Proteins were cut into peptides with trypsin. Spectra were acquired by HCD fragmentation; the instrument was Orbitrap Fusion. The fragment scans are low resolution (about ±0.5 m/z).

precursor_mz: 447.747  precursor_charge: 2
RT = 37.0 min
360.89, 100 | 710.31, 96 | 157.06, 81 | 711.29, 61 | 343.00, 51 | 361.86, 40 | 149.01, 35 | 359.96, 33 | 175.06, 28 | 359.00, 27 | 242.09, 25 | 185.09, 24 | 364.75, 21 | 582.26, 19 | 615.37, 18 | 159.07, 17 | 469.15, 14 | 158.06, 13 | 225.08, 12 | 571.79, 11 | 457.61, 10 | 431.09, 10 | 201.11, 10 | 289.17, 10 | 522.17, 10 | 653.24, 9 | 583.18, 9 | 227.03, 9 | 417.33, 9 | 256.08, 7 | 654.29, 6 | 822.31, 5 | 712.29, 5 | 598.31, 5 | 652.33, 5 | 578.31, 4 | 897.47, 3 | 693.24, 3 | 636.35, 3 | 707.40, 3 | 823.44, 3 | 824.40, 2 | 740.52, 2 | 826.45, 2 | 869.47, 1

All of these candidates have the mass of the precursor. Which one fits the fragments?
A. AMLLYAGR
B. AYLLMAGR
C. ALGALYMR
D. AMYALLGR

The peptide is ALGALYMR (C). Matched b and y ions per candidate: 2 for A, 2 for B, 8 for C and 2 for D.

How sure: 99%
Ion assignments:
mz,ion
175.06,y1
469.15,y3
582.26,y4
653.24,y5
710.31,y6
185.09,b2
242.09,b3
289.17,y2-NH3
636.35,y5-NH3
693.24,y6-NH3
225.08,b3-NH3
157.06,a2 or y1-H2O
583.18,y4 isotope